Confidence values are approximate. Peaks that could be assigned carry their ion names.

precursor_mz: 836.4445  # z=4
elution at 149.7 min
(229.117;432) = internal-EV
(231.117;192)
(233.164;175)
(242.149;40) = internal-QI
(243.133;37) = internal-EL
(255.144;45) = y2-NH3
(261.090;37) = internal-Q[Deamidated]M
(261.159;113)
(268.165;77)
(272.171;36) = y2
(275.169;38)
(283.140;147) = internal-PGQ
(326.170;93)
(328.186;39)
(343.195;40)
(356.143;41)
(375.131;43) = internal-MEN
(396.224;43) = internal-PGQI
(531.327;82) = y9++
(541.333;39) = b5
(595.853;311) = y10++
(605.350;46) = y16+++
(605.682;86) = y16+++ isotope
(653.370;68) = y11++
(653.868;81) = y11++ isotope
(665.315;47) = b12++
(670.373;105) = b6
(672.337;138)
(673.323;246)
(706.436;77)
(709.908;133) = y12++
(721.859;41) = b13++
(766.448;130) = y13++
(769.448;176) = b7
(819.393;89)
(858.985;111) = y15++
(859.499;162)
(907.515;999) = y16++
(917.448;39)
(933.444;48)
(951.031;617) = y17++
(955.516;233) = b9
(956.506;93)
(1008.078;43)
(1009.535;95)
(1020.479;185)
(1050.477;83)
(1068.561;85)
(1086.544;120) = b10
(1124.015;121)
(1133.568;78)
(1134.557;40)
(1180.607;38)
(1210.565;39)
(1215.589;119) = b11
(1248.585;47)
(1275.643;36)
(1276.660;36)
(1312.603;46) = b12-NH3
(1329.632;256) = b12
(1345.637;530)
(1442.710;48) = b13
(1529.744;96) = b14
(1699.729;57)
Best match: KIGELEVGQ[Deamidated]MENISPGQIIDEPIRPVNIPR [high, 95%]
Mods: deamidation on Q9
Chemical formula: C146H244N40O47S
Matched intensity: 60%
Taxon: Mus musculus
Residues the ladder does not order: K1-L5, G8-Q9, G16-Q17, P22-I28, P29-R30

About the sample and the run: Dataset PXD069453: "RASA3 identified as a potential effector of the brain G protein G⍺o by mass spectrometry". Sampled organism(s): Mus musculus. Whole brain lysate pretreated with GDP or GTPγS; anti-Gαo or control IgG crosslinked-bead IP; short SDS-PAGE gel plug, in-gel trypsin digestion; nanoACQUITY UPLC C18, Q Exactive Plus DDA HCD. Sample details: material: whole brain lysate immunoprecipitate; treatment: anti-Gαo IP, GDP; dose: 100 µM nucleotide; extract: gel plug in-gel tryptic digest. Proteins were proteolysed with trypsin. MS used: Q Exactive Plus.